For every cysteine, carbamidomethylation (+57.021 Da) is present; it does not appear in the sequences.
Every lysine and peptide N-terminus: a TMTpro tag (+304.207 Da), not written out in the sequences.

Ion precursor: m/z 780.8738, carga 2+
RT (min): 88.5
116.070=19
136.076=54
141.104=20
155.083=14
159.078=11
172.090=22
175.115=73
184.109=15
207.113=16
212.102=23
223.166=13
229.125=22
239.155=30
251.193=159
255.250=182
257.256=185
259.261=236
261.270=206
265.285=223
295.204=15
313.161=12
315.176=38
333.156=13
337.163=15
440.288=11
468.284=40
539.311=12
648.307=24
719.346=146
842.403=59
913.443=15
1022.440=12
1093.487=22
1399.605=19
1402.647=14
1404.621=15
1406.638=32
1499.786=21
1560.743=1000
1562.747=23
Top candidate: YAMGDAPNFDR (fairly high)
Calculated monoisotopic mass: 1559.7363 Da
Precursor error: -2.1 ppm
Bond coverage: 4 of 10
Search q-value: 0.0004
Protein: Glutathione S-transferase (LOC100767530, A0A3L7ICJ5)
Location: 33-43
Protein's organism: Cricetulus griseus
Measured neutral mass: 1559.733 Da
Residues whose order the peaks leave open: M3-D5, P7-R11
Ions assigned:
116.070=19 unassigned
136.076=54 immonium Y
141.104=20 unassigned
155.083=14 unassigned
159.078=11 unassigned
172.090=22 unassigned
175.115=73 unassigned
184.109=15 unassigned
207.113=16 unassigned
212.102=23 unassigned
223.166=13 unassigned
229.125=22 unassigned
239.155=30 unassigned
251.193=159 unassigned
255.250=182 unassigned
257.256=185 unassigned
259.261=236 unassigned
261.270=206 unassigned
265.285=223 unassigned
295.204=15 unassigned
313.161=12 unassigned
315.176=38 unassigned
333.156=13 unassigned
337.163=15 unassigned
440.288=11 a1
468.284=40 b1
539.311=12 b2
648.307=24 y5
719.346=146 y6
842.403=59 b5
913.443=15 b6
1022.440=12 y9
1093.487=22 y10
1399.605=19 unassigned
1402.647=14 unassigned
1404.621=15 unassigned
1406.638=32 unassigned
1499.786=21 unassigned
1560.743=1000 precursor
1562.747=23 unassigned

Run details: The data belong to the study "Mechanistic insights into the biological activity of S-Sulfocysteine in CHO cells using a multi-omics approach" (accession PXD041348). The sample derives from Cricetulus griseus. Peptides were generated by digestion with trypsin. Instrument used: timsTOF Pro.